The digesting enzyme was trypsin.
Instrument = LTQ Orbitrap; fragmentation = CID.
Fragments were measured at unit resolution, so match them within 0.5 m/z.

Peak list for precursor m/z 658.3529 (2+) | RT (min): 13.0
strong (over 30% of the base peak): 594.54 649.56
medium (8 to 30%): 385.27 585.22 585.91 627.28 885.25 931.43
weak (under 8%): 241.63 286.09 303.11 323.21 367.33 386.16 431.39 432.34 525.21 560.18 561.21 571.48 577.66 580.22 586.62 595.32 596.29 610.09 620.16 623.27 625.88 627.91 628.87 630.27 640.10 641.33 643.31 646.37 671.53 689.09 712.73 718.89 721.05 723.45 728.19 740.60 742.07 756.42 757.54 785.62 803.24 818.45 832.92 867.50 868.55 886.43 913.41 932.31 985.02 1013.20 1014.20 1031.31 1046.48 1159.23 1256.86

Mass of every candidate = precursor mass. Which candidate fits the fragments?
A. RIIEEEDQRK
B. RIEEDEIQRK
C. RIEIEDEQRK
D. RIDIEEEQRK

RIDIEEEQRK, candidate D. Matches (b and y ions) = 10 for A, 9 for B, 11 for C and 15 for D.

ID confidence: confident, 99%
Identified fragments:
m/z 303.11: y2
m/z 367.33: b3-H2O
m/z 385.27: b3
m/z 386.16: b3 13C
m/z 431.39: y3
m/z 432.34: y3 13C
m/z 560.18: y4
m/z 561.21: y4 13C
m/z 571.48: y9-H2O(2+)
m/z 585.22: b9(2+)
m/z 627.28: b5
m/z 649.56: prec-H2O(2+)
m/z 756.42: b6
m/z 757.54: b6 13C
m/z 867.50: b7-H2O
m/z 868.55: b7-H2O 13C
m/z 885.25: b7
m/z 886.43: b7 13C
m/z 931.43: y7
m/z 932.31: y7 13C
m/z 1013.20: b8
m/z 1014.20: b8 13C
m/z 1046.48: y8